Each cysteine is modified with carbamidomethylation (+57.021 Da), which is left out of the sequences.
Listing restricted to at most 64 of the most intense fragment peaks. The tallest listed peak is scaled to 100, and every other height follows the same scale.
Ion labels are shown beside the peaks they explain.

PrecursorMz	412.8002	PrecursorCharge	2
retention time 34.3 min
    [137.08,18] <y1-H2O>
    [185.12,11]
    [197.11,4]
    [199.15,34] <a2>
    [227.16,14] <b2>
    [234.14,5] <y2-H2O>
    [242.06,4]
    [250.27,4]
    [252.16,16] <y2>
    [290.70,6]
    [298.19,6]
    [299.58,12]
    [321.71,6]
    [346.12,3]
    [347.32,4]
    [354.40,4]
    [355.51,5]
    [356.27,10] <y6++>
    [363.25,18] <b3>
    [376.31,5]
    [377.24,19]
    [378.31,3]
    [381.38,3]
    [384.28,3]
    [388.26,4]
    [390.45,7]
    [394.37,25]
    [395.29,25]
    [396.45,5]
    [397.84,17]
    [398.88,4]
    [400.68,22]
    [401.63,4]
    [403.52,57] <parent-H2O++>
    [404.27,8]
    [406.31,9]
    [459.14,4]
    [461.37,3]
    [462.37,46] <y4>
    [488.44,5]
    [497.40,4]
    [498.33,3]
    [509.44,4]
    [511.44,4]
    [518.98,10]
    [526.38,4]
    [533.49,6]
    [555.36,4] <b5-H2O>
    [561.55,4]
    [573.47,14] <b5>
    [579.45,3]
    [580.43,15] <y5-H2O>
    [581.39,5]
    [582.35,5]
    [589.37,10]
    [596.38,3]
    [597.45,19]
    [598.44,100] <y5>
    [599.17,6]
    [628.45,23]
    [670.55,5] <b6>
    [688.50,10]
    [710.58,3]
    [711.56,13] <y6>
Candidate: LIK(+8)LPPK(+8) (prob. 0.50); else LK(+8)ILPPK(+8) (prob. 0.25); else anything else (prob. 0.25)
Measured neutral mass: 823.586 Da

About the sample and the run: Source organism: Staphylococcus aureus subsp. aureus str. Newman. Protease used: trypsin. Fragmentation by CID. The fragment scans are low resolution (about ±0.5 m/z).